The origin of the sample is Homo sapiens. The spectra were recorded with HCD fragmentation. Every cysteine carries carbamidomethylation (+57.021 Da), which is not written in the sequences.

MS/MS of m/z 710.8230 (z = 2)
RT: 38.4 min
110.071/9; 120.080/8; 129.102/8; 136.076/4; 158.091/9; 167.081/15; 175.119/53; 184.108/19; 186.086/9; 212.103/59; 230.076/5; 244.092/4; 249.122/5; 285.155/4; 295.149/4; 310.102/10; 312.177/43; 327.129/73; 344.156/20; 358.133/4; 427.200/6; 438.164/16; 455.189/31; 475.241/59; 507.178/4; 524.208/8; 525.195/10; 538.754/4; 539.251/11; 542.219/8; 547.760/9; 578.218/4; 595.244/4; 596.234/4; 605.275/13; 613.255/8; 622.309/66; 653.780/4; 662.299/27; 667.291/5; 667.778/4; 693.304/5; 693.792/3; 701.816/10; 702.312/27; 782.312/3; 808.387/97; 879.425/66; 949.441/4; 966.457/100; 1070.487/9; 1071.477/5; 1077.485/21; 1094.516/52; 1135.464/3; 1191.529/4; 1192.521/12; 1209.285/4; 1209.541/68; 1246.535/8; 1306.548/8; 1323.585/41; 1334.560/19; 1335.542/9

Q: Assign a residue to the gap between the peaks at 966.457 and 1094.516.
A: The residue mass of glutamine (Q) is 128.059, which matches the gap of 128.059.

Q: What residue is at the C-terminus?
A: Residue: arginine (R).

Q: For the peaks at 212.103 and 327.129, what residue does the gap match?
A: A gap of 115.026 fits aspartate (D), residue mass 115.027.

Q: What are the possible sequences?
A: PNDQSAWFYHR
Confidence: almost certain, 99%
Other contenders: none close

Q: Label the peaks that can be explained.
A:
mz,ion
175.119,y1 +R
312.177,y2 +H
475.241,y3 +Y
622.309,y4 +F
808.387,y5 +W
879.425,y6 +A
966.457,y7 +S
1094.516,y8 +Q
547.760,y8^2
1209.541,y9 +D
605.275,y9^2
1323.585,y10 +N
662.299,y10^2
212.103,b2 +PN
327.129,b3 +D
455.189,b4 +Q
542.219,b5 +S
613.255,b6 +A
1246.535,b10
158.091,y1-NH3
295.149,y2-NH3
1077.485,y8-NH3
538.754,y8-H2O^2
539.251,y8-NH3^2
1191.529,y9-H2O
1192.521,y9-NH3
1306.548,y10-NH3
653.780,y10-NH3^2
310.102,b3-NH3
438.164,b4-NH3
524.208,b5-H2O
525.195,b5-NH3
595.244,b6-H2O
596.234,b6-NH3
782.312,b7-NH3
184.108,a2
701.816,prec-H2O^2
702.312,prec-NH3^2
230.076,internal ND
244.092,internal DQ
358.133,internal NDQ
110.071,imm H
120.080,imm F
136.076,imm Y

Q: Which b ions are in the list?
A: b2, b3, b4, b5, b6 and b10.

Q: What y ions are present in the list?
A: y1, y2, y3, y4, y5, y6, y7, y8, y9 and y10.